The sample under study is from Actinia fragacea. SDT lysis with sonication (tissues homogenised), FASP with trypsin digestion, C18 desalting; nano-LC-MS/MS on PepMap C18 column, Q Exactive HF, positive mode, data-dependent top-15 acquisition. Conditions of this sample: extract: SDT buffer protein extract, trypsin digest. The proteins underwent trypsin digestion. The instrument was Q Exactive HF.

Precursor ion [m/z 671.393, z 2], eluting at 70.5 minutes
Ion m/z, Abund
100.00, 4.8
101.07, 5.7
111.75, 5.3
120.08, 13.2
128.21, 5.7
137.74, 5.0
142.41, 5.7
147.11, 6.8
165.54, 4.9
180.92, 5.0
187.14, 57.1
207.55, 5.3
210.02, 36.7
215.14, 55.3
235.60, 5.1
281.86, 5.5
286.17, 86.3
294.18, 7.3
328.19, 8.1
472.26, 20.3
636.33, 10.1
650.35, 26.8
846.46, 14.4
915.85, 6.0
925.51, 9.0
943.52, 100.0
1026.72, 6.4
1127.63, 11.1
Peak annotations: 120.08 -> imm F, 147.11 -> y1, 187.14 -> a2, 215.14 -> b2, 286.17 -> b3, 294.18 -> y2, 472.26 -> y9^2, 636.33 -> y6, 846.46 -> y8, 925.51 -> y9-18, 943.52 -> y9, 1127.63 -> y11
Candidates:
* TIALPPIGLGDFK [99%]
Modifications: none | Chemical formula: C64H104N14O17 | Theoretical neutral mass: 1340.7704 Da | Matched intensity: 73% | Stretches of unproven order: T1-I2, P6-I7, G8-D11